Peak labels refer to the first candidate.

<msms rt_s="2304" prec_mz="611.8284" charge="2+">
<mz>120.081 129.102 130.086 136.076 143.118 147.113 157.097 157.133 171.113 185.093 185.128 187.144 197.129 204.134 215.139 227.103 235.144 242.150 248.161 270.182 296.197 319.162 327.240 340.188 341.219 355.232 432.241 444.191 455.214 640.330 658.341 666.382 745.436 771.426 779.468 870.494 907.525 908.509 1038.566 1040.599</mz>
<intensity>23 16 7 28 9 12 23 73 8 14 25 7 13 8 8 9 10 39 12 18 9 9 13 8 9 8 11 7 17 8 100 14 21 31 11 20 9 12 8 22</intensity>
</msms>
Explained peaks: {"y1": 147.113, "y2": 248.161, "y6": 666.382, "y7": 779.468, "y8": 907.525, "y9": 1038.566, "b2": 185.093, "b4": 444.191, "y1-H2O": 129.102, "y1-NH3": 130.086, "a2": 157.097, "immonium F": 120.081}
Possible sequences:
#1 SPMQIFSAITK	almost certain
PTMs: none; Theoretical neutral mass: 1221.6427 Da; Error: -0.4 ppm; Bond coverage: 6 of 10; Neutral mass: 1221.642 Da

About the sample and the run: Protease: trypsin. Spectra were recorded on Q Exactive HF using HCD fragmentation.